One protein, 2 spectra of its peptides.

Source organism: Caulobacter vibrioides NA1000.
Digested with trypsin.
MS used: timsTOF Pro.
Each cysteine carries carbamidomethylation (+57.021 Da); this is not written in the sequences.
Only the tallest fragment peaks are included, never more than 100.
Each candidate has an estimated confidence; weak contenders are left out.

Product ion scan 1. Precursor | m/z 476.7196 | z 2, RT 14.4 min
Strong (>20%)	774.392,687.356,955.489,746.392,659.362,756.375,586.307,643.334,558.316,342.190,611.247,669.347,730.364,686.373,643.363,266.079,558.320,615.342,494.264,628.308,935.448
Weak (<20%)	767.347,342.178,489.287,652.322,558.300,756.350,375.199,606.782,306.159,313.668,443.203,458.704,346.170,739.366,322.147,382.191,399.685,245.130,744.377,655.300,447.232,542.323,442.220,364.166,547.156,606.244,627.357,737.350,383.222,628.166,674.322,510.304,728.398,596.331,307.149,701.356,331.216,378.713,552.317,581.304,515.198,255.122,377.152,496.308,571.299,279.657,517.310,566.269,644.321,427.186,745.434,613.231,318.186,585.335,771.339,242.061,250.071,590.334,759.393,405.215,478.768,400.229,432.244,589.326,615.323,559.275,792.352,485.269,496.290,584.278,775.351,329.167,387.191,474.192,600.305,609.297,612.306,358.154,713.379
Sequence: GQRPFTSC, probability 0.95
Explained peaks:
- 266.08: y2
- 611.25: y5
- 767.35: y6
- 342.19: b3
- 586.31: b5
- 687.36: b6
- 774.39: b7
- 669.35: b6-18
- 756.38: b7-18
- 558.32: a5
- 659.36: a6
- 746.39: a7

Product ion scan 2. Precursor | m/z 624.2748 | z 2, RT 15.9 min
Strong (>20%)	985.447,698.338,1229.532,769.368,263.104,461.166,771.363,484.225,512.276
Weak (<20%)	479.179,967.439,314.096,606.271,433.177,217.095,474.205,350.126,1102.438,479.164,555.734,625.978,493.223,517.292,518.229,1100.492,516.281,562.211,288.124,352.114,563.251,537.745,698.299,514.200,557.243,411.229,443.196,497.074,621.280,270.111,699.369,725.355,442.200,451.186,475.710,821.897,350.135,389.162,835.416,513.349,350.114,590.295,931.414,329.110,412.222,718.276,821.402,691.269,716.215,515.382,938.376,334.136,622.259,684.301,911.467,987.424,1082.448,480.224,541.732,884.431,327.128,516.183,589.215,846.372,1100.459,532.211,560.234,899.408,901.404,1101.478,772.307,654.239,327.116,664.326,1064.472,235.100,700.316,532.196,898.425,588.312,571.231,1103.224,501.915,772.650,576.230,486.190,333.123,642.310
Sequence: FDSEAGETTYK, probability 0.99
Explained peaks:
- 411.23: y3
- 512.28: y4
- 698.34: y6
- 769.37: y7
- 898.43: y8
- 985.45: y9
- 493.22: y9^2+
- 1100.46: y10
- 263.10: b2
- 350.14: b3
- 479.18: b4
- 938.38: b9
- 967.44: y9-18
- 484.23: y9-18^2+
- 1082.45: y10-18
- 541.73: y10-18^2+
- 461.17: b4-18
- 532.21: b5-18
- 589.22: b6-18
- 718.28: b7-18
- 451.19: a4

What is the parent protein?
TonB-dependent outer membrane receptor (CCNA_01155, A0A0H3C8S1).

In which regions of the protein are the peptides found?
GQRPFTSC (234-241), FDSEAGETTYK (519-529).

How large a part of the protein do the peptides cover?
Sequence coverage is 2% (19 of 977 residues).